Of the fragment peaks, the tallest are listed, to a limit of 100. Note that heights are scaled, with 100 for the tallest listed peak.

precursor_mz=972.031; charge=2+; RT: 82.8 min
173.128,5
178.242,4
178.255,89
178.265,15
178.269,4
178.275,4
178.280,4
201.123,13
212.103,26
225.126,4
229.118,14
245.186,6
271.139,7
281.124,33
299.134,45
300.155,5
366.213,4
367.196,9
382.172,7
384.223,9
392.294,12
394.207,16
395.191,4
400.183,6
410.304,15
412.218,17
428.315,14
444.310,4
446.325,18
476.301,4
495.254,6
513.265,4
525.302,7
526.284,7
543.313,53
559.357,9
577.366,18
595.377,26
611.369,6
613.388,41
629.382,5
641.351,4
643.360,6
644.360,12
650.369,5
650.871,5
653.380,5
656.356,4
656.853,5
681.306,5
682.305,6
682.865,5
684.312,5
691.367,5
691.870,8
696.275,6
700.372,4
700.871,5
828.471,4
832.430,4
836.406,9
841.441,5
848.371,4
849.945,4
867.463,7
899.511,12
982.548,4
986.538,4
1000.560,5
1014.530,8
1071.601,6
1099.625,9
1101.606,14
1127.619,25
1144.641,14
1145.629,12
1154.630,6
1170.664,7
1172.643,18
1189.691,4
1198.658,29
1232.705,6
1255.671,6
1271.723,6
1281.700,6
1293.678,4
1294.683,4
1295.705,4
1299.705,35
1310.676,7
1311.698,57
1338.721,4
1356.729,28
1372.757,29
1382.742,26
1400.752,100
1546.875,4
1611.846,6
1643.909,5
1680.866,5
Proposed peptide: IDAPSNLRFLATTPNSLL
Conf.: 0.99
Modified residues: none | Chemical formula: C87H143N23O27 | Calculated mass: 1942.0524 Da | Share of listed intensity explained: 43% | Bond coverage: 11 of 17 | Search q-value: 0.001 | Protein match: Fibronectin (FN1, P02751) | Location: 1994-2011 | Protein's organism: Homo sapiens | Measured neutral mass: 1942.047 Da | Order not fixed by the main ion series: I1-D2, P4-L7, P14-N15
Annotated peaks:
  201.123 a2
  229.118 b2
  245.186 y2
  281.124 internal PSN-H2O
  299.134 internal PSN
  300.155 b3
  400.183 internal TPNS
  412.218 internal PSNL
  525.302 y5-H2O
  526.284 y5-NH3
  543.313 y5
  641.351 b12-H2O 2+
  644.360 y6
  691.870 b13-H2O 2+
  849.945 b16 2+
  867.463 b8
  986.538 a9
  1014.530 b9
  1099.625 a10
  1127.619 b10
  1170.664 a11
  1198.658 b11
  1232.705 y11
  1281.700 b12-H2O
  1299.705 b12
  1372.757 a13
  1382.742 b13-H2O
  1400.752 b13
  1611.846 b15
  1643.909 y15
  1680.866 b16-H2O

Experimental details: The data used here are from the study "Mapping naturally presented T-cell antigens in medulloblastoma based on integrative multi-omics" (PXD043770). Sample: Homo sapiens. Conditions of this sample: material: brain tumor tissue; clinical group: medulloblastoma; extract: HLA class II immunoprecipitation (Tü39 and L243). The peptides went into the measurement without being digested by a protease. Fragment spectra were generated by HCD and measured on Orbitrap Fusion Lumos.